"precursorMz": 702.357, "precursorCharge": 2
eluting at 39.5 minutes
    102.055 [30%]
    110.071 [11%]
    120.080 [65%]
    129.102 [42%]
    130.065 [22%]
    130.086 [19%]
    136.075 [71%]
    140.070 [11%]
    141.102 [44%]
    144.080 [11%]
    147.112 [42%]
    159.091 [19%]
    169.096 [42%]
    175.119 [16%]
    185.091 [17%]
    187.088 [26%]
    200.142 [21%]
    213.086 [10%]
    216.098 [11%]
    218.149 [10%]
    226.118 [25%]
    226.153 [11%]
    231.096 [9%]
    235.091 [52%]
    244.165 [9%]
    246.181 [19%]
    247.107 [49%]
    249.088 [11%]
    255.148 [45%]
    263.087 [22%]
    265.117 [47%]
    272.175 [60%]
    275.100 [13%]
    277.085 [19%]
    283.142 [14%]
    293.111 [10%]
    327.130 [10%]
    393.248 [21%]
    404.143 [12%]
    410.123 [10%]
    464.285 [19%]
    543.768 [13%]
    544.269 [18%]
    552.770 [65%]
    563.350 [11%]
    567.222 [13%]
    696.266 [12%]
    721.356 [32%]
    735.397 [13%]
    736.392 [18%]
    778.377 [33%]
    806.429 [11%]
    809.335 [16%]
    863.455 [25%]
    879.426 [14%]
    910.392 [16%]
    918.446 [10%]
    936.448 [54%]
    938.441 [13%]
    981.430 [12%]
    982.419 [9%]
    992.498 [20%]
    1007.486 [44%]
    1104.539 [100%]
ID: WLPAGTGPQSFSR - 99%
Elemental formula: C64H94N18O18
Bonds covered: 7 of 12
Neutral mass: 1402.699 Da
Peak annotations: {"y1": 175.119, "y6": 721.356, "y7": 778.377, "y8": 879.426, "y9": 936.448, "y10": 1007.486, "y11": 1104.539, "y11^2": 552.770, "y9-18": 918.446, "y11-18^2": 543.768, "a2": 272.175, "int. GTG": 216.098, "int. PAG": 226.118, "immonium F": 120.080, "immonium W": 159.091}

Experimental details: Source organism: Canis lupus familiaris. Experimental condition: strain: MDCK; material: cells; genotype: FLAG-tagged ASK1 stable expression with tetracycline-inducible Scrib shRNA; extract: biotin switch, anti-FLAG immunoprecipitation of ASK1, trypsin digest. Protease for the digest: trypsin. MS used: Q Exactive.